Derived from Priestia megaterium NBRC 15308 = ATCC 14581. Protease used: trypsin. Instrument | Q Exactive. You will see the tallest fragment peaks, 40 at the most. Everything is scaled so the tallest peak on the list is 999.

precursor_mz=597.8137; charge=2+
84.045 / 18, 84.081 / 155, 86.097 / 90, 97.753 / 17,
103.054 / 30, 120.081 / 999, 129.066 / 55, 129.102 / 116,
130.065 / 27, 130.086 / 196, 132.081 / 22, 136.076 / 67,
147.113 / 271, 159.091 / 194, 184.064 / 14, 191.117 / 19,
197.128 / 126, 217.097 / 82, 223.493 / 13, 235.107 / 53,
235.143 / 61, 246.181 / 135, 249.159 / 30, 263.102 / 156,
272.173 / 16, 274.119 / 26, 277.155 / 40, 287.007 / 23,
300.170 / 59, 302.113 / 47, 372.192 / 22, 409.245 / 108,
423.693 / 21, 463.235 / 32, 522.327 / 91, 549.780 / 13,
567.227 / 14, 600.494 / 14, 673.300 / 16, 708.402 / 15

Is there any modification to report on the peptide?
Yes, as follows: cyclisation to pyroglutamate on the N-terminus.

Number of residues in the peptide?
Its length is 9 residues.

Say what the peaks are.
147.113 → y1 +K
246.181 → y2 +V
409.245 → y3 +Y
522.327 → y4 +L
708.402 → y5 +W
372.192 → b3 +(-17.03)-QIF
673.300 → b5 +DW
129.102 → y1-18
130.086 → y1-17
84.045 → a1
197.128 → a2
235.107 → int. FD-28
249.159 → int. LY-28
263.102 → int. FD
272.173 → int. WL-28
274.119 → int. DW-28
277.155 → int. LY
300.170 → int. WL
302.113 → int. DW
463.235 → int. WLY
84.081 → imm K-17
86.097 → imm L/I
120.081 → imm F
136.076 → imm Y
159.091 → imm W

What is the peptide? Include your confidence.
(-17.03)-QIFDWLYVK
Confidence: 99%
Alternative assignments: none found